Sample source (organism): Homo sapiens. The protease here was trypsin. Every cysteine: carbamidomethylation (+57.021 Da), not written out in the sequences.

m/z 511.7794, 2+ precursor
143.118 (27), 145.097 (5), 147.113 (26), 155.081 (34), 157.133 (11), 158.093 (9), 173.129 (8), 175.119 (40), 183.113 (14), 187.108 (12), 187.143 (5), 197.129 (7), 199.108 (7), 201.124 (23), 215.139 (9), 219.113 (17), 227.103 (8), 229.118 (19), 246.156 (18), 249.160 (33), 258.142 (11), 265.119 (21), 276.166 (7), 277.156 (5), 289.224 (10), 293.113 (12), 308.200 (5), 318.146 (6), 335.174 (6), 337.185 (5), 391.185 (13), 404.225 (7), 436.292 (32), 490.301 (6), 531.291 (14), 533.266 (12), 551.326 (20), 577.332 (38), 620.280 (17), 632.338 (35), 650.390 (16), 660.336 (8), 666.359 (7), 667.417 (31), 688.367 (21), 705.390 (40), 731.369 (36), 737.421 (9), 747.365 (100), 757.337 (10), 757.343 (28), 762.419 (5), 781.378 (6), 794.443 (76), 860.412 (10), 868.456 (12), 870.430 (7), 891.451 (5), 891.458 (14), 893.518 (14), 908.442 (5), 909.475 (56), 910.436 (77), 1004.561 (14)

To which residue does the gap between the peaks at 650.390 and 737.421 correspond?
The spacing of 87.031 matches serine (S), whose residue mass is 87.032.

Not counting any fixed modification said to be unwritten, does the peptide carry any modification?
Yes, this peptide carries methylation on K8.

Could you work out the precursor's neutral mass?
It comes to 1021.544 Da, via (m/z − 1.00728) × 2.

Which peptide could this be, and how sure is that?
- LDGSVDFK[Methyl]K (prob. 85%)
- something else (prob. 15%)

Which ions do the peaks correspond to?
  147.113 y1
  201.124 a2
  229.118 b2
  258.142 a3
  276.166 y4(2+)
  289.224 y2
  436.292 y3
  551.326 y4
  650.390 y5
  737.421 y6
  794.443 y7
  891.458 y8-18
  909.475 y8